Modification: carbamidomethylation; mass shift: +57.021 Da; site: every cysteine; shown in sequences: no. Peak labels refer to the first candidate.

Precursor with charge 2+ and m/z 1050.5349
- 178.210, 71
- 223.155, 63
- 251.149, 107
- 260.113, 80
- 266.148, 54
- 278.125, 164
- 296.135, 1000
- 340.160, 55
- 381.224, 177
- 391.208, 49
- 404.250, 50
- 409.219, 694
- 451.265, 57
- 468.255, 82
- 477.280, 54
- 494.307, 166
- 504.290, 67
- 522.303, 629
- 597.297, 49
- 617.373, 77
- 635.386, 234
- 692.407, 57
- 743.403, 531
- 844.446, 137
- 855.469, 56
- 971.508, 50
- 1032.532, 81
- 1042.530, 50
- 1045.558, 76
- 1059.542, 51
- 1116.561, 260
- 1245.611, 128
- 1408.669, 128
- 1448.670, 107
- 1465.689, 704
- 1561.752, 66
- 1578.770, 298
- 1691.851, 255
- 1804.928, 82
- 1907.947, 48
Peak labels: 404.25 = y3 +KEK | 743.40 = y6 +PNQ | 844.45 = y7 +T | 1059.54 = y9 +SQ | 1116.56 = y10 +G | 1245.61 = y11 +E | 1408.67 = y12 +Y | 1465.69 = y13 +G | 1578.77 = y14 +I | 1691.85 = y15 +L | 1804.93 = y16 +I | 971.51 = y17(2+) +H | 296.14 = b3 +ASH | 409.22 = b4 +I | 522.30 = b5 +L | 635.39 = b6 +I | 692.41 = b7 +G | 855.47 = b8 +Y | 1448.67 = y13-17 | 1561.75 = y14-17 | 278.13 = b3-18 | 391.21 = b4-18 | 504.29 = b5-18 | 617.37 = b6-18 | 381.22 = a4 | 494.31 = a5 | 223.16 = int(HI-28) | 251.15 = int(HI) | 340.16 = int(PNQ) | 451.27 = int(SHIL) | 468.26 = int(PNQK) | 597.30 = int(PNQKE)
Best candidate: ASHILIGYEGSQTPNQKEK - 99%
Elemental formula: C91H146N26O31; Theoretical neutral mass: 2099.0647 Da; Share of listed intensity explained: 93%; Cleavages seen: 12 of 18; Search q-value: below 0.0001; From protein: Periplasmic chaperone PpiD (Fjoh_1415, A5FK18); Protein's organism: Flavobacterium johnsoniae; Neutral mass: 2099.055 Da; Order taken from the database: A1-S2, S11-Q12, P14-Q16, K17-K19

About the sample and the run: Taxon: Flavobacterium johnsoniae UW101. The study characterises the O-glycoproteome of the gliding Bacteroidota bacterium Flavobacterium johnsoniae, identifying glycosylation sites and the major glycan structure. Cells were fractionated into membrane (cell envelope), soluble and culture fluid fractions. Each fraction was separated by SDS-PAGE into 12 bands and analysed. Experimental condition: strain: UW101; extract: SDS-PAGE gel bands, trypsin digest. Digestion of the proteins employed trypsin. Mass spectrometer: Orbitrap Fusion Lumos.